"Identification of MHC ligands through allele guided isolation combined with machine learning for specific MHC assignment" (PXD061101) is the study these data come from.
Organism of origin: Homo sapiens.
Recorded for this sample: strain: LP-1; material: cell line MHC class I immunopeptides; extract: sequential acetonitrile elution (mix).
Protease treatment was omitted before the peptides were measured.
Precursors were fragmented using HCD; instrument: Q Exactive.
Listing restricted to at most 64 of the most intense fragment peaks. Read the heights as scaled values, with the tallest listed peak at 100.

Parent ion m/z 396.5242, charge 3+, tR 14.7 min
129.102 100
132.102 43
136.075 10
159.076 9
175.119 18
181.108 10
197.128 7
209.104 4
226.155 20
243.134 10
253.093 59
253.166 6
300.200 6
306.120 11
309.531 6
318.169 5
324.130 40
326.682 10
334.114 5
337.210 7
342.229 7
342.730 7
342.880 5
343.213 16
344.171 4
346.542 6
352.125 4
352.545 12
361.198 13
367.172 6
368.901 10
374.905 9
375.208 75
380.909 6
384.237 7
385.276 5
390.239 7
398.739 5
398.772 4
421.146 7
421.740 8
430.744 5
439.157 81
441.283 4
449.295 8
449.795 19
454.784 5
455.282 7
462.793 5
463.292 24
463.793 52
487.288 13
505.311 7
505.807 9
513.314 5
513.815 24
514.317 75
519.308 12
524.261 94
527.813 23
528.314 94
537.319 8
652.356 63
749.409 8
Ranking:
1) DAHDPKYWR (very high, 98%)
Modifications: none | Elemental formula: C54H74N16O15 | Calculated mass: 1186.5520 Da | Mass error: -1.0 ppm | Backbone bonds with an ion: 6 of 8 | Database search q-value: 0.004 | From protein: Histone-lysine N-methyltransferase 2B (KMT2B, Q9UMN6) | Protein positions: 1509-1517 | Organism: Homo sapiens
Identified fragments: Imm-Y at 136.075; a2 at 159.076; y1 at 175.119; b3-H2O at 306.120; y4-NH3 2+ at 318.169; b3 at 324.130; y4 2+ at 326.682; y2-NH3 at 344.171; y2 at 361.198; y5 2+ at 375.208; b4-H2O at 421.146; b4 at 439.157; y3 at 524.261; y4 at 652.356; y5 at 749.409